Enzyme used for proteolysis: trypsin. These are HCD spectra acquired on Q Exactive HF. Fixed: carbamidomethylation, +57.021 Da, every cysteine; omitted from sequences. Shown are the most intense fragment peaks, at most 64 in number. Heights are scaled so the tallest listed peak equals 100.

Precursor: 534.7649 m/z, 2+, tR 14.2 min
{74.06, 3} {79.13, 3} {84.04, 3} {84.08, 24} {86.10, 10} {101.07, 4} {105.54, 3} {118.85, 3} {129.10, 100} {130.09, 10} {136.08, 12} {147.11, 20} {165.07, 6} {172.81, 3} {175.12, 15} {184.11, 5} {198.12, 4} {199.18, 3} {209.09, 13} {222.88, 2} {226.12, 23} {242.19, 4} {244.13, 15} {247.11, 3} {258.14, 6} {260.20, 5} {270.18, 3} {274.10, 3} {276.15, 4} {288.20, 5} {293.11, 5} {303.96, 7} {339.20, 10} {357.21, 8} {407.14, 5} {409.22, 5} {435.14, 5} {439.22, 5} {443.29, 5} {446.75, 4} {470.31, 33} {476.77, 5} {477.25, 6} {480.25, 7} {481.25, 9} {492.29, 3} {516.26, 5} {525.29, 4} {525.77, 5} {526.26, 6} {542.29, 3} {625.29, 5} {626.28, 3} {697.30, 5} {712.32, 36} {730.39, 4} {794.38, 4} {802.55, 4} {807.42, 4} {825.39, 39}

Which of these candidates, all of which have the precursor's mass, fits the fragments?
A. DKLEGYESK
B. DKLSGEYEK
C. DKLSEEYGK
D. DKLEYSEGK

Choice B, DKLSGEYEK.

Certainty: 99%
Peak assignments:
147.11  y1
276.15  y2
439.22  y3
625.29  y5
712.32  y6
825.39  y7
477.25  y8 2+
244.13  b2
357.21  b3
129.10  y1-H2O
130.09  y1-NH3
258.14  y2-H2O
226.12  b2-H2O
339.20  b3-H2O
525.77  precursor-H2O 2+
526.26  precursor-NH3 2+
274.10  int. SGE
84.04  immonium E-H2O
84.08  immonium K-NH3
86.10  immonium L/I
136.08  immonium Y